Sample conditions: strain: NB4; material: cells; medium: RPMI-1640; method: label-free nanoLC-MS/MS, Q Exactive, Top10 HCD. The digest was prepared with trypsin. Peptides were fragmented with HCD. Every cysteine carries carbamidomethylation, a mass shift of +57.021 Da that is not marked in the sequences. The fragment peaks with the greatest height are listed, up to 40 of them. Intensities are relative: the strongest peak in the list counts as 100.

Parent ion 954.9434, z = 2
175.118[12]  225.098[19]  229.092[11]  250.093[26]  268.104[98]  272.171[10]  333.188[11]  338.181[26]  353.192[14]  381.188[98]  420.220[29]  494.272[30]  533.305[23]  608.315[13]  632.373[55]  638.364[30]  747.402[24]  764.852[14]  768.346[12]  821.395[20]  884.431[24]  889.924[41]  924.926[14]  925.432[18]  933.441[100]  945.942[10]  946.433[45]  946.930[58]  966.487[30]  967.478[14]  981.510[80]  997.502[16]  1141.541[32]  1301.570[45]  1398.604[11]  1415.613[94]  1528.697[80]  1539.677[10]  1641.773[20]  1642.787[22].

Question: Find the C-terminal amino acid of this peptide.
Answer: Arginine [R].

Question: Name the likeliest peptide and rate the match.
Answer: {"[Carbamyl]-SHLLNCCPHDVLSGTR": "99%"}

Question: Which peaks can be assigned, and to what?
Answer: 175.12 [y1] | 250.09 [b2-H2O] | 268.10 [b2] | 333.19 [y3] | 353.19 [a3] | 381.19 [b3] | 420.22 [y4] | 494.27 [b4] | 533.31 [y5] | 608.32 [b5] | 632.37 [y6] | 747.40 [y7] | 764.85 [y13++] | 768.35 [b6] | 821.40 [y14++] | 889.92 [y15++] | 945.94 [prec-H2O++] | 946.43 [prec-NH3++] | 946.93 [prec-NH3++ M+1] | 981.51 [y9] | 1141.54 [y10] | 1301.57 [y11] | 1415.61 [y12] | 1528.70 [y13] | 1641.77 [y14] | 1642.79 [y14 M+1]